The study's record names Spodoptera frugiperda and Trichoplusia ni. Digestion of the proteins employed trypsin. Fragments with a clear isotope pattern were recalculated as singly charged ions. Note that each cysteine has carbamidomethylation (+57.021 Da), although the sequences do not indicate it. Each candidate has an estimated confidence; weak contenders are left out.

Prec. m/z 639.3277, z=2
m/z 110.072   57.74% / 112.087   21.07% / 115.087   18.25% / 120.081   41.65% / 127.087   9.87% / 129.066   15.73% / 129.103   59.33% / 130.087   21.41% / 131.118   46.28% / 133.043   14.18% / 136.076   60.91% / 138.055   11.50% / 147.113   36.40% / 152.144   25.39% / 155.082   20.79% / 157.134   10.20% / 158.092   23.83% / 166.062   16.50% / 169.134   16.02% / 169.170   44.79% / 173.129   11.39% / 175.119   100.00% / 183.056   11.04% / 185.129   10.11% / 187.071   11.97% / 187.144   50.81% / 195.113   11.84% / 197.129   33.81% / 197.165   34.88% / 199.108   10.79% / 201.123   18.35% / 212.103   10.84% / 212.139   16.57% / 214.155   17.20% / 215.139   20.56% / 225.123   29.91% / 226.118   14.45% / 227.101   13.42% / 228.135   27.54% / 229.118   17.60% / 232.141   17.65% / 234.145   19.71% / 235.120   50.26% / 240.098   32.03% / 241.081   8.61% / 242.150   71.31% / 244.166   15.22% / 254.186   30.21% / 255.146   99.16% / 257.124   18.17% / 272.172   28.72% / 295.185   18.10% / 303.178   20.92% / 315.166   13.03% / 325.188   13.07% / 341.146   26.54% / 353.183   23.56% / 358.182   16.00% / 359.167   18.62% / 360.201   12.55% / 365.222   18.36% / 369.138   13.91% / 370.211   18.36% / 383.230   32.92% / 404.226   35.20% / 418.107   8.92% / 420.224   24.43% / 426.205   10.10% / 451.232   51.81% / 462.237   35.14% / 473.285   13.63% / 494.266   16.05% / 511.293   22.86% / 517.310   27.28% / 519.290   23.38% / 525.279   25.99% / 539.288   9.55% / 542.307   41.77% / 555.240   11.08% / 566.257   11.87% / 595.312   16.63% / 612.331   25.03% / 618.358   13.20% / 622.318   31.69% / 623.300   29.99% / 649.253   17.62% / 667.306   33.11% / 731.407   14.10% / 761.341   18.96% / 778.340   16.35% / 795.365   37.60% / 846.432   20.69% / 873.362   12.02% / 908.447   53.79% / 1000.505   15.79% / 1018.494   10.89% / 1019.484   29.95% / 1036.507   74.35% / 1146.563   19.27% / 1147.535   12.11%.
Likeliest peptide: IQQLQTDFER
Certainty: 99%
Not ruled out: nothing close
PTMs: none; Theoretical neutral mass: 1276.6412 Da; Share of listed intensity explained: 27%; Backbone bonds with an ion: 7 of 9; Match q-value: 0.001; Taxon: Spodoptera frugiperda
Matched peaks:
| m/z | ion |
|---|---|
| 112.087 | imm R-NH3 |
| 120.081 | imm F |
| 158.092 | y1-NH3 |
| 175.119 | y1 |
| 214.155 | a2 |
| 225.123 | b2-NH3 |
| 242.150 | b2 |
| 353.183 | b3-NH3 |
| 370.211 | b3 |
| 451.232 | y3 |
| 566.257 | y4 |
| 667.306 | y5 |
| 778.340 | y6-NH3 |
| 795.365 | y6 |
| 908.447 | y7 |
| 1018.494 | y8-H2O |
| 1019.484 | y8-NH3 |
| 1036.507 | y8 |
| 1146.563 | y9-H2O |
| 1147.535 | y9-NH3 |